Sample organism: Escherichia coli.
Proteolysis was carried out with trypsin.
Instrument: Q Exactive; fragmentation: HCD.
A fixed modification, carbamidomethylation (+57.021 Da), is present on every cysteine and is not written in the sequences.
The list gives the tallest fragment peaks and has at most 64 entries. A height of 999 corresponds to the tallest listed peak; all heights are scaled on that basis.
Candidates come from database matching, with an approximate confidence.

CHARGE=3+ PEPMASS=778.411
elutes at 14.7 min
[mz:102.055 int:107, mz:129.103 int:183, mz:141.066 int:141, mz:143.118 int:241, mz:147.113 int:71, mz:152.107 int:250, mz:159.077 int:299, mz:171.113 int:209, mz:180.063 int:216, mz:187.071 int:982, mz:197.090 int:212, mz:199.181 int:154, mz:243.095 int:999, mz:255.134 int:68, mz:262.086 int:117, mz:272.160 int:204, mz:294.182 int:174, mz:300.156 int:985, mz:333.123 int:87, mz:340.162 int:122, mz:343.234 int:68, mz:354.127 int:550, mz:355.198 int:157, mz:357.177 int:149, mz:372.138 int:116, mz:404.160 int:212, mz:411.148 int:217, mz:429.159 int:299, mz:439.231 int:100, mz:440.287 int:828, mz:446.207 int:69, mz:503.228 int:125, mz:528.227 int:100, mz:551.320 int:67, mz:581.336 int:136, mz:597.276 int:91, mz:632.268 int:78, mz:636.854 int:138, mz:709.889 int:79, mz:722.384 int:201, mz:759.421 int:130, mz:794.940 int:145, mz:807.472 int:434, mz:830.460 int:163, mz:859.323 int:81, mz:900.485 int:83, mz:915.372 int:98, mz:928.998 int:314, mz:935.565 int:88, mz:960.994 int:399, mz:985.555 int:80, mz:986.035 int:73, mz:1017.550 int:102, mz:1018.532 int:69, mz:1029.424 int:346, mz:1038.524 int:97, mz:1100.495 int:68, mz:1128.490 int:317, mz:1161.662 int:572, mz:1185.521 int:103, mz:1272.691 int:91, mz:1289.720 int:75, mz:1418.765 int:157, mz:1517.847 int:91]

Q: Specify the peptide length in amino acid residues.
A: Its length is 22 residues.

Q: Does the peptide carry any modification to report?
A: Yes. Reportable: oxidation on M7 and crotonylation on K21.

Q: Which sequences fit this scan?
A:
#1 GEILGGM[Oxidation]AAVEQPEKPAAQPK[Crotonyl]K, 99%

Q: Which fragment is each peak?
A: y1 at 147.113, y2 at 343.234, y3 at 440.287, y7 at 807.472, y8 at 935.565, y10 at 1161.662, y10^2+ at 581.336, y11 at 1289.720, y12 at 1418.765, y12^2+ at 709.889, y13^2+ at 759.421, y14^2+ at 794.940, y15^2+ at 830.460, y18^2+ at 960.994, b2 at 187.071, b3 at 300.156, y1-18 at 129.103, y4-17 at 551.320, y11-17 at 1272.691, y11-17^2+ at 636.854, y18-64^2+ at 928.998, a2 at 159.077, a3 at 272.160, LG-28 internal at 143.118, LG internal at 171.113, GGM[Oxidation] internal at 262.086, PK[Crotonyl] internal at 294.182, GGM[Oxidation]A internal at 333.123, PEK internal at 355.198, VEQ internal at 357.177, immonium E at 102.055

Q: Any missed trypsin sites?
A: None present.

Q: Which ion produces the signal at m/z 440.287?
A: Ion y3 is the peak at m/z 440.287: the last 3 residues (PKK), charge 1+.

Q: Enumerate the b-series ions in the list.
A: b2 and b3.

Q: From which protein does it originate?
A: Small ribosomal subunit protein uS3 (rpsC, P0A7V5), residues 205 to 226.